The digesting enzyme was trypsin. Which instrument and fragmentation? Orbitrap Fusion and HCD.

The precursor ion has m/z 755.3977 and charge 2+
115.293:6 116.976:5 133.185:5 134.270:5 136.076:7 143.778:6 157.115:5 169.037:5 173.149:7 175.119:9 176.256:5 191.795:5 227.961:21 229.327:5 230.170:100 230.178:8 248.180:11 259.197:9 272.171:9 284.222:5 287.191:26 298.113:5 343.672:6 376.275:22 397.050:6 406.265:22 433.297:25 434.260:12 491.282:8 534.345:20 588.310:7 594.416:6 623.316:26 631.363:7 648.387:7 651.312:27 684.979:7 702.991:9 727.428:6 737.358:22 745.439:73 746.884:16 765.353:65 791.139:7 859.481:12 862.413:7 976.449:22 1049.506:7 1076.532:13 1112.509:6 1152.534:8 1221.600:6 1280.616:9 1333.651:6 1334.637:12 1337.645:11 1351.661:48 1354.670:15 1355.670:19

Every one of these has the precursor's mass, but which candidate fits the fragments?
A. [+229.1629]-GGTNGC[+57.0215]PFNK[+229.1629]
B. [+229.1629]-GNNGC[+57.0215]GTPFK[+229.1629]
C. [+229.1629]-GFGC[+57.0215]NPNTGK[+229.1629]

C

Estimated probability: 0.99
Annotation: {"230.17": "intact tag", "259.20": "a1", "287.19": "b1", "376.28": "y1", "406.27": "a2", "433.30": "y2", "434.26": "b2", "491.28": "b3", "534.35": "y3", "623.32": "a4", "631.36": "y4-17", "648.39": "y4", "651.31": "b4", "727.43": "y5-18", "737.36": "a5", "745.44": "y5", "746.88": "p-17(2+)", "765.35": "b5", "859.48": "y6", "862.41": "b6", "976.45": "b7", "1076.53": "y8"}